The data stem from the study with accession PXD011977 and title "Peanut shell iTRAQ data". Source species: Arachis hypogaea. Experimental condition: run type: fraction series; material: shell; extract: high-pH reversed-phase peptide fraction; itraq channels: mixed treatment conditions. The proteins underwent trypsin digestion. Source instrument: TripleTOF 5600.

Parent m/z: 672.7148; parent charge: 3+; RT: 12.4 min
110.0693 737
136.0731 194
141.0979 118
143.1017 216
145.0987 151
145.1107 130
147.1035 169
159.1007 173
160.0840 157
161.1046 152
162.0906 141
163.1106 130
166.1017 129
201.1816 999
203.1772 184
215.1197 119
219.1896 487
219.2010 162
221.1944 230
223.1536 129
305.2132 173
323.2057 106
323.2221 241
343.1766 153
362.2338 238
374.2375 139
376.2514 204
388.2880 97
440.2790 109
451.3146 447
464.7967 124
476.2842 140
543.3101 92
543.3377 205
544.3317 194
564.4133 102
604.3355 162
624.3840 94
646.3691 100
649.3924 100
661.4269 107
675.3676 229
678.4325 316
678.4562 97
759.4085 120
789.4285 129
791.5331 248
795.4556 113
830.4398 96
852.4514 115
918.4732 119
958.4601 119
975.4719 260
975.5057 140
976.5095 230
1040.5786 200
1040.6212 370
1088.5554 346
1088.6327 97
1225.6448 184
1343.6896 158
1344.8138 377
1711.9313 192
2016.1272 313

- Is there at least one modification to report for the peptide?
  Yes. On the peptide: an iTRAQ 8-plex tag on the N-terminus and an iTRAQ 8-plex tag on K13.

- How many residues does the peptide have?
  Length: 13 residues.

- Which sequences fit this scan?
  (itraq8)-GNQANEGIHINLK(itraq8) [almost certain]

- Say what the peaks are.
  {"110.0693": "imm H", "305.2132": "intact tag", "362.2338": "b1+", "451.3146": "y1+", "464.7967": "y5++", "476.2842": "b2+", "564.4133": "y2+", "604.3355": "b3+", "661.4269": "y3-NH3+", "675.3676": "b4+", "678.4562": "y3+", "789.4285": "b5+", "791.5331": "y4+", "918.4732": "b6+", "958.4601": "b7-NH3+", "975.4719": "b7+", "1088.5554": "b8+", "1225.6448": "b9+"}

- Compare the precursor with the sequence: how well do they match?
  Taking 672.7197 as the calculated m/z, the error equals -7.3 ppm.

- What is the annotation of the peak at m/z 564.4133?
  You are looking at y2+ at m/z 564.4133, which corresponds to the last 2 residues (LK), charge 1+.

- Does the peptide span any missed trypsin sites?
  Count: 0.